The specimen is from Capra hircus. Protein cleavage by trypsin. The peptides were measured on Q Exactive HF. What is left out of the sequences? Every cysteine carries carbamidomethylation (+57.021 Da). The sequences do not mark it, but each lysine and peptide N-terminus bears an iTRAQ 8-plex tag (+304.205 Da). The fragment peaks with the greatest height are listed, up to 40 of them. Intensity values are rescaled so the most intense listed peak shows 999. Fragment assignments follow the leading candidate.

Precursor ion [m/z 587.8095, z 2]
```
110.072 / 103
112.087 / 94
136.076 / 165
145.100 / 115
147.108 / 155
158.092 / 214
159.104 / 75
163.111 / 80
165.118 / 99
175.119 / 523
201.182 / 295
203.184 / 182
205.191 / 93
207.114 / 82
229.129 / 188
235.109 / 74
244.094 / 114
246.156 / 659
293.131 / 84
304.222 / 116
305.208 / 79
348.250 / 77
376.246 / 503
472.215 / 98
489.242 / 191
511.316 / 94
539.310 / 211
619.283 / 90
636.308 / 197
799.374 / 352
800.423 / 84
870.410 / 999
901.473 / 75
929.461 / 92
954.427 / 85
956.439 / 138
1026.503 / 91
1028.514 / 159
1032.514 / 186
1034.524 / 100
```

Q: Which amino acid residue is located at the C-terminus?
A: R = arginine.

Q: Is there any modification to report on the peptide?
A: No, none.

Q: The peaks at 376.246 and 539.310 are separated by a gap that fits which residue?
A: gap=163.064; residue=tyrosine (Y); residue mass=163.063

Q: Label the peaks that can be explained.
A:
- 175.119: y1
- 246.156: y2
- 489.242: y5
- 636.308: y6
- 799.374: y7
- 376.246: b1
- 539.310: b2
- 800.423: b5
- 929.461: b6
- 158.092: y1-NH3
- 229.129: y2-NH3
- 472.215: y5-NH3
- 619.283: y6-NH3
- 348.250: a1
- 511.316: a2
- 901.473: a6
- 244.094: internal-GGE
- 112.087: immonium R-NH3
- 136.076: immonium Y

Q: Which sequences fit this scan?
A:
- AYFGGEAR: 0.99

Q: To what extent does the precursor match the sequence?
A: By calculation the m/z is 587.8115, which means an error of -3.5 ppm.

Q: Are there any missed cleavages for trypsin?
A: Zero missed sites.

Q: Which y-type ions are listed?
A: y1, y2, y5, y6 and y7.